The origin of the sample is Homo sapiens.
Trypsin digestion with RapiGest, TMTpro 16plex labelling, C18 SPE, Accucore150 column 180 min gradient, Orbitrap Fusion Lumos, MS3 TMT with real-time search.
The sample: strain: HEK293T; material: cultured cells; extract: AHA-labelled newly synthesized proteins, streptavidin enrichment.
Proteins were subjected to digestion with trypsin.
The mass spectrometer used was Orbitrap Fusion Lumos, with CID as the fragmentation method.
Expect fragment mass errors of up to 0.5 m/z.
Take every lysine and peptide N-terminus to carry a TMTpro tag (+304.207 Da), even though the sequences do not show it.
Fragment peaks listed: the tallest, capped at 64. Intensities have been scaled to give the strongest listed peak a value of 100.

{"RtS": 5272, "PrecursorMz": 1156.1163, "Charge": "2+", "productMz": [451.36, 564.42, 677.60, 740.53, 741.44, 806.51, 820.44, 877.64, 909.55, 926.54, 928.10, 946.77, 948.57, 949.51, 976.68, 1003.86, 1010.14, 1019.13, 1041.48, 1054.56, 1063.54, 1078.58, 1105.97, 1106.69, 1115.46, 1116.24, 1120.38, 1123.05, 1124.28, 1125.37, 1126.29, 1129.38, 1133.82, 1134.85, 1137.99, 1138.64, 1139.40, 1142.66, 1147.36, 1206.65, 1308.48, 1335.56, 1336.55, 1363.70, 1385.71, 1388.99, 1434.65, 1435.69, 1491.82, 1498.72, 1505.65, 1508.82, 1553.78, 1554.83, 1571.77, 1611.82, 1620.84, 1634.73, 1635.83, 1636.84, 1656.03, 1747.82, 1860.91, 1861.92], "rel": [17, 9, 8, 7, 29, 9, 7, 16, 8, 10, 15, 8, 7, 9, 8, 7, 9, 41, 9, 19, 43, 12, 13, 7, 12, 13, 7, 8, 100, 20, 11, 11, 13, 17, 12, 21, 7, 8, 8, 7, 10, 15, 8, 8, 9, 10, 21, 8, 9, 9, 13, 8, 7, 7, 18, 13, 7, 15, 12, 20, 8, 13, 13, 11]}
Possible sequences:
- EAWEEEQEVAELLK - near certain, 99%
Precursor mass error: -2.6 ppm | Explained intensity: 28% | Cleavages seen: 11 of 13 | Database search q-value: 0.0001 | Protein's organism: Homo sapiens | Order not fixed by the main ion series: E1-W3
Fragment annotation: 451.36 y(1)+, 564.42 y(2)+, 677.60 y(3)+, 806.51 y(4)+, 877.64 y(5)+, 976.68 y(6)+, 1491.82 y(10)+, 1620.84 y(11)+, 820.44 b(4)+, 949.51 b(5)+, 1078.58 b(6)+, 1206.65 b(7)+, 1335.56 b(8)+, 1434.65 b(9)+, 1505.65 b(10)+, 1634.73 b(11)+, 1747.82 b(12)+, 1860.91 b(13)+, 1336.55 b(8)+ 13C, 1435.69 b(9)+ 13C, 1635.83 b(11)+ 13C, 1861.92 b(13)+ 13C